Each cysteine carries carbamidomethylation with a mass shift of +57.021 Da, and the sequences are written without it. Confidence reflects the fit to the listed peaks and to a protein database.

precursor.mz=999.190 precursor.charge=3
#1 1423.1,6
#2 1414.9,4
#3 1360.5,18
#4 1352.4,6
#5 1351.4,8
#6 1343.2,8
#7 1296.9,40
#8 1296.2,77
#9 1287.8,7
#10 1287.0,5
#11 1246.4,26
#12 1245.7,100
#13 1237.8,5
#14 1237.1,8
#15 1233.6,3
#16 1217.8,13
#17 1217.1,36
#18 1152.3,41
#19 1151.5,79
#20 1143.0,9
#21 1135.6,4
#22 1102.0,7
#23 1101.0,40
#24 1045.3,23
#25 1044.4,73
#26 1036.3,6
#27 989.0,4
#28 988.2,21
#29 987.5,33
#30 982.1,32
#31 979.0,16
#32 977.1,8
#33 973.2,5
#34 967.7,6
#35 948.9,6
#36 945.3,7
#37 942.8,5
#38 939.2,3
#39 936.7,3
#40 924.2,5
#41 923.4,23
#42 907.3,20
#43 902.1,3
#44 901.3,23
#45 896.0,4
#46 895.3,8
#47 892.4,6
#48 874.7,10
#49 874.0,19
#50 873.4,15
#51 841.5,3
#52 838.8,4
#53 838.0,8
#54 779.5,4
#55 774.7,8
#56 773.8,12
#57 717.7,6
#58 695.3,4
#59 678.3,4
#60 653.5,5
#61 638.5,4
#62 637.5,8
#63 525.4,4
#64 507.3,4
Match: YNQTGMTLNQVAQIQAGLQYK(+8.01)PQVQR(+10.01) [50%]; YNQTGMTLNQVAQLQAGLQYK(+8.01)PQVQR(+10.01) [50%]
The sequence fits with Ile and with Leu.
Precursor neutral mass: 2994.548 Da
Identified fragments under the best match: 507.3 -> b4 | 637.5 -> y5 | 638.5 -> y5 13C | 653.5 -> y11 2+ | 678.3 -> b6-NH3 | 695.3 -> b6 | 773.8 -> y13 2+ or y6 | 838.0 -> y14 2+ | 873.4 -> y15 2+ | 892.4 -> b8-NH3 | 907.3 -> y24 3+ | 923.4 -> y16 2+ | 936.7 -> y7 | 987.5 -> y17 2+ | 1044.4 -> y18 2+ | 1101.0 -> y19 2+ | 1151.5 -> b10 or y20 2+ | 1217.1 -> y21 2+ | 1217.8 -> y10-NH3 | 1233.6 -> b11-NH3 | 1245.7 -> y22 2+ | 1296.2 -> y23 2+

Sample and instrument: The specimen is from Staphylococcus aureus subsp. aureus str. Newman. Proteins were proteolysed with trypsin. Ion dissociation was performed by CID. Fragment m/z values are accurate only to about 0.5.